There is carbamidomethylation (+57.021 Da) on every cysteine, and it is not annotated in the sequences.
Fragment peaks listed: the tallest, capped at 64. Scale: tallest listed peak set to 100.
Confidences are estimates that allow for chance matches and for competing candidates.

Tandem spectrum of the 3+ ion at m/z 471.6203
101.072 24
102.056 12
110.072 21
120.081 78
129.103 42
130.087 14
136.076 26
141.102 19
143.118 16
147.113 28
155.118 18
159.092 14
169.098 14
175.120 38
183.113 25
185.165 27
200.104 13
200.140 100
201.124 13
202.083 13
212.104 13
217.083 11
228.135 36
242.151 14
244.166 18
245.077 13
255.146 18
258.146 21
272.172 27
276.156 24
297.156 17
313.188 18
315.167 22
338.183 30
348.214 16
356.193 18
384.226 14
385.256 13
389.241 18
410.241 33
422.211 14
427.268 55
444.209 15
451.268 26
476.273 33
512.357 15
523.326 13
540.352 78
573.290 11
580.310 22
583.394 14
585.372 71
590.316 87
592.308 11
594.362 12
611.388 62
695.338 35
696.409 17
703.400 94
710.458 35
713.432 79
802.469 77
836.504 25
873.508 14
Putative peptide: KVAQLAVINSLEK (0.99)
Calculated mass: 1411.8399 Da | Precursor error: -0.6 ppm | Explained intensity: 49% | Bond coverage: 9 of 12 | Protein: Neurofibromin (NF1, P21359) | Position in protein: 206-218 | Residues whose order the peaks leave open: K1-Q4
Fragment matches:
* 101.072 = imm Q
* 102.056 = imm E
* 129.103 = y1-H2O+
* 130.087 = y1-NH3+
* 141.102 = b3-H2O++
* 147.113 = y1+
* 258.146 = y2-H2O+
* 276.156 = y2+
* 297.156 = int INS-H2O
* 313.188 = int AQL
* 315.167 = int INS
* 384.226 = int AQLA
* 389.241 = y3+
* 410.241 = b4-NH3+
* 427.268 = b4+
* 444.209 = int NSLE
* 476.273 = y4+
* 512.357 = a5+
* 523.326 = b5-NH3+
* 540.352 = b5+
* 573.290 = y5-NH3+
* 583.394 = a6+
* 590.316 = y5+
* 594.362 = b6-NH3+
* 611.388 = b6+
* 703.400 = y6+
* 710.458 = b7+
* 802.469 = y7+
* 873.508 = y8+

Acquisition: The origin of the sample is Homo sapiens. Experimental condition: material: kidney tissue; method: LC-MS/MS, Q Exactive HF. Protease: trypsin. The method of fragmentation was HCD.